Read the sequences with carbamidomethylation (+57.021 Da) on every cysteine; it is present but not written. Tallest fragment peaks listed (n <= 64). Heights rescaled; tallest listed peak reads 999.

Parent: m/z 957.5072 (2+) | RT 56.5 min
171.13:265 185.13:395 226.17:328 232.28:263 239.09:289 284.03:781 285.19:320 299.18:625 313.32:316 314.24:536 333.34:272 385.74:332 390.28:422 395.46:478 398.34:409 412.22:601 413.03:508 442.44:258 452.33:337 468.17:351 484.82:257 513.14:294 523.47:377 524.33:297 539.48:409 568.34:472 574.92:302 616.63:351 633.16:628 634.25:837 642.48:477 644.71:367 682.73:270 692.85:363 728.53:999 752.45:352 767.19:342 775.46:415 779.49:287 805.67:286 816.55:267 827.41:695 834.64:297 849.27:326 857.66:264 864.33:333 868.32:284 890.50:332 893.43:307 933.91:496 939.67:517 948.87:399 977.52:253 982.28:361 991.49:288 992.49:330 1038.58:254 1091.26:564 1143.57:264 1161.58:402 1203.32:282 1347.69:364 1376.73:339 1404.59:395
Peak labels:
- y2, 232.28
- y3, 333.34
- y4, 390.28
- y7, 633.16
- y10, 890.50
- y11, 991.49
- y13, 1161.58
- b2, 185.13
- b5, 412.22
- b7, 568.34
- y13-H2O, 1143.57
- p-H2O²⁺, 948.87
Sequence: AIVAGVGGQAVTSAVAGDGTGR (99%)
Mass error: +1.7 ppm; Share of listed intensity explained: 19%; Bond coverage: 10 of 21; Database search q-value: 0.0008; Precursor neutral mass: 1913.000 Da; Stretches of unproven order: A1-I2, V3-G5, V6-G7, G8-Q9, A10-V11, S13-V15, A16-D18, G21-R22

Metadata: The biological source of the sample is Methylorubrum extorquens PA1. Experimental condition: strain: PA1; material: bacterial cells. The digesting enzyme was trypsin. Fragment spectra were generated by HCD and measured on Orbitrap Fusion. Expect fragment mass errors of up to 0.5 m/z.